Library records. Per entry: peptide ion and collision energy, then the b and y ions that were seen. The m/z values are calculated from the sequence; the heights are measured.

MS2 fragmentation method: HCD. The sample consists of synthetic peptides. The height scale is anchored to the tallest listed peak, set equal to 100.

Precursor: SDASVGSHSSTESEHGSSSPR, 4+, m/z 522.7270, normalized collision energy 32
203.066 56 b2
364.178 27 y7(2+)
495.550 18 y14(3+)
543.568 57 y16(3+)
576.591 46 y17(3+)
587.260 24 y11(2+)
590.289 69 y6
605.602 64 y18(3+)
629.281 100 y19(3+)
638.596 30 b20(3+)
667.623 30 y20(3+)
674.292 48 y13(2+)
814.848 41 y16(2+)

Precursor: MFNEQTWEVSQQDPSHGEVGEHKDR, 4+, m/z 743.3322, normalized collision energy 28
175.119 34 y1
279.116 24 b2
393.159 24 b3
449.885 14 y12(3+)
522.202 19 b4
555.300 17 y4
582.281 20 y10(2+)
602.610 26 y16(3+)
635.633 14 y17(3+)
650.260 14 b5
674.324 100 y12(2+)
731.837 43 y13(2+)
741.364 30 y6
751.308 12 b6
795.866 25 y14(2+)
840.432 18 y7
859.896 39 y15(2+)
903.412 88 y16(2+)
952.946 70 y17(2+)
1026.496 17 y9
1066.430 18 b8
1110.507 31 y19(2+)
1161.031 23 y20(2+)
1347.640 18 y12

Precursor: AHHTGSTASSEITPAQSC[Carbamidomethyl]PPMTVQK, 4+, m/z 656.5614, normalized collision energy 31
147.113 8 y1
209.103 6 b2
275.171 5 y2
346.162 6 b3
346.659 6 b7(2+)
352.194 3 y6(2+)
374.240 5 y3
382.178 9 b8(2+)
400.720 47 y7(2+)
425.694 7 b9(2+)
427.534 2 b13(3+)
469.210 2 b10(2+)
475.287 6 y4
480.736 4 y8(2+)
504.231 1 b5
533.731 31 b11(2+)
555.261 4 b17(3+)
590.273 15 b12(2+)
591.263 4 b6
606.328 2 y5
623.800 2 y11(2+)
640.797 36 b13(2+)
672.326 24 y12(2+)
689.323 8 b14(2+)
692.311 3 b7
703.381 23 y6
722.850 7 y13(2+)
724.842 8 b15(2+)
763.348 8 b8
788.871 5 b16(2+)
800.433 100 y7
832.387 8 b17(2+)
850.380 5 b9
851.400 3 y24(3+)
937.412 3 b10
960.464 9 y8
1047.496 13 y9
1066.455 13 b11
1175.555 3 y10
1179.539 6 b12
1280.587 9 b13
1343.645 4 y12

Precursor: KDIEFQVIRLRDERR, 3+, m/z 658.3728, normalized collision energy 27
175.119 100 y1
244.129 7 b2
331.220 17 y2
357.213 4 b3
460.263 21 y3
486.256 4 b4
557.334 4 y8(2+)
565.322 3 b9(2+)
575.290 4 y4
670.897 5 y10(2+)
699.914 8 b11(2+)
744.431 21 y11(2+)
757.428 55 b12(2+)
808.953 9 y12(2+)
821.949 31 b13(2+)
865.495 8 y13(2+)
900.000 71 b14(2+)
923.008 8 y14(2+)

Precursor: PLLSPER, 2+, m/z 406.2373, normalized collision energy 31
175.119 14 y1
211.144 34 b2
324.228 3 b3
401.214 13 y3
488.246 36 y4
601.330 100 y5
714.414 45 y6

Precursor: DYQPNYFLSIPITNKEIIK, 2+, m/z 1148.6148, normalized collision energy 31
147.113 5 y1
260.197 9 y2
279.098 19 b2
373.281 5 y3
407.156 19 b3
502.324 7 y4
504.209 1 b4
630.419 5 y5
744.461 5 y6
781.315 13 b6
839.993 1 y14(2+)
845.509 11 y7
945.540 12 y16(2+)
958.593 1 y8
1041.468 5 b8
1055.646 100 y9
1168.730 11 y10
1255.762 22 y11
1368.846 11 y12
1515.915 7 y13